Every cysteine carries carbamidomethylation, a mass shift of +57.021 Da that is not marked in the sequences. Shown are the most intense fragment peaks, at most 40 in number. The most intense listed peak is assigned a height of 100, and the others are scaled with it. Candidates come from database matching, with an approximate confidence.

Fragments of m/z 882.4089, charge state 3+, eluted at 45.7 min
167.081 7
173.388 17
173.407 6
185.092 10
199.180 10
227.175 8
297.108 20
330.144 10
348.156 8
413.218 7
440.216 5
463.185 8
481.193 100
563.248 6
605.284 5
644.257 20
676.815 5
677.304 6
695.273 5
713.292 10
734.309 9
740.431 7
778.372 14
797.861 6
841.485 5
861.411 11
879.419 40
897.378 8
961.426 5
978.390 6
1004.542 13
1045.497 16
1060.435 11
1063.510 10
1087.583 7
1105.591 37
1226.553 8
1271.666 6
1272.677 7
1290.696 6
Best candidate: LLPPFATTYTPSYSGAGGGYYPSYD
Estimated probability: 0.90
Alternative assignments: none in contention
Mods: none
Molecular formula: C125H169N25O39
Monoisotopic mass: 2644.2010 Da
Precursor error: +1.5 ppm
Explained intensity: 60%
Source protein: cytochrome-c oxidase (ctaC2, A0A0D8FR91)
Location: 273-297
Taxon: Ferrimicrobium acidiphilum
Observed mass: 2644.205 Da
Termini: one end was not made by the enzyme
Residues the ladder does not order: P3-T7, P11-A16, G17-Y20, P22-S23, Y24-D25
Annotation: 167.081 is int PS-18; 185.092 is int PS; 199.180 is a(2); 227.175 is b(2); 297.108 is y(2); 330.144 is int PSY-18; 348.156 is int PSY; 413.218 is int PPFA; 463.185 is y(4)-18; 481.193 is y(4); 563.248 is int PSYSGA; 644.257 is y(5); 740.431 is b(7); 841.485 is b(8); 978.390 is y(9); 1004.542 is b(9); 1087.583 is b(10)-18; 1105.591 is b(10); 1271.666 is b(12)-18; 1272.677 is b(12)-18 iso1

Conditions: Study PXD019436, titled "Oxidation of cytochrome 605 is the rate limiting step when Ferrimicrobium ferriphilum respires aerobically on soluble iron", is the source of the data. The origin of the sample is Ferrimicrobium acidiphilum DSM 19497. The sample: run type: fraction series; strain: DSM 19497; material: cells; fraction: basic reverse phase fraction 04. Cleaved with trypsin. Instrument: Orbitrap Fusion (fragmentation by HCD).